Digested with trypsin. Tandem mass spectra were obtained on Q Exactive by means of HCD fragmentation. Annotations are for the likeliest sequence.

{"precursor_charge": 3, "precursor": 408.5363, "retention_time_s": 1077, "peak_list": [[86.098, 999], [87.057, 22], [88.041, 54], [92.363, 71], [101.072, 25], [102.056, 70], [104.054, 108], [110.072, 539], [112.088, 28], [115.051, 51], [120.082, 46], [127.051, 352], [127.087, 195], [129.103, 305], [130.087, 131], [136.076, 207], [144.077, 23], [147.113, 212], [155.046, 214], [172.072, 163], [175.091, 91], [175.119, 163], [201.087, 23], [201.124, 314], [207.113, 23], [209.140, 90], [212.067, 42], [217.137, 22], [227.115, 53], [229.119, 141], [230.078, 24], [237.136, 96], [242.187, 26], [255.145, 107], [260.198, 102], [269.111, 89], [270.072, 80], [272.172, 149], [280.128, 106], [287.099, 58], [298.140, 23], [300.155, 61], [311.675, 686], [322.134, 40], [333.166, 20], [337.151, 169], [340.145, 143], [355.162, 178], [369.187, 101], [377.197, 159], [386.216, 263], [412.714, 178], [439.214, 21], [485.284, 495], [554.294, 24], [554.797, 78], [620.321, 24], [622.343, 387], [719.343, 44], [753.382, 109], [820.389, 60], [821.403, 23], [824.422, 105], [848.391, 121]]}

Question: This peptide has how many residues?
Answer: Peptide length = 11 residues.

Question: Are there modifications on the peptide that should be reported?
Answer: No.

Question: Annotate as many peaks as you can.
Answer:
* 175.12 = y1
* 272.17 = y2
* 386.22 = y3
* 485.28 = y4
* 622.34 = y5
* 311.68 = y5++
* 753.38 = y6
* 377.20 = y6++
* 824.42 = y7
* 412.71 = y7++
* 172.07 = b2
* 287.10 = b3
* 255.15 = y2-NH3
* 369.19 = y3-NH3
* 155.05 = b2-NH3
* 270.07 = b3-NH3
* 144.08 = a2
* 201.12 = DI-CO internal
* 209.14 = HV-CO internal
* 229.12 = DI internal
* 230.08 = ND internal
* 237.14 = HV internal
* 300.16 = DIA internal
* 340.15 = AMH internal
* 439.21 = AMHV internal
* 86.10 = L/I immonium
* 87.06 = N immonium
* 88.04 = D immonium
* 104.05 = M immonium
* 110.07 = H immonium
* 112.09 = R-NH3 immonium

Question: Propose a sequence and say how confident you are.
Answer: GNDIAMHVNPR, 0.99

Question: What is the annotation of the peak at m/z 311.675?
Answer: Peak m/z 311.675 -> y5++: the last 5 residues (HVNPR), charge 2+.